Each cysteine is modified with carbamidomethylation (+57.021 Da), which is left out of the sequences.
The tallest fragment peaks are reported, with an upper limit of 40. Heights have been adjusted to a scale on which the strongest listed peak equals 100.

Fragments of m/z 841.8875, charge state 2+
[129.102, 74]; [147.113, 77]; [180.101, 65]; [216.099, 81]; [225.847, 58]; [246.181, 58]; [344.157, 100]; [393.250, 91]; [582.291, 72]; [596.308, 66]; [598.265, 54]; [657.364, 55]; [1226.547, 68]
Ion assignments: [(147.11, "y1"), (598.27, "y4"), (1226.55, "y10"), (216.10, "b2"), (344.16, "b3"), (129.10, "y1-H2O")]
ID: TNQLEDGDIVCYQK
How sure: 90%
PTMs: only the fixed ones; Elemental formula: C70H111N19O27S; Calculated monoisotopic mass: 1681.7618 Da; Share of listed intensity explained: 49%; Organism: Solanum lycopersicum

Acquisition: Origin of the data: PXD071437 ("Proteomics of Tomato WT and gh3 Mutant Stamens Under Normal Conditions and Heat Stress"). Taxon: Solanum lycopersicum. Digestion was done with trypsin. Source instrument: Q Exactive.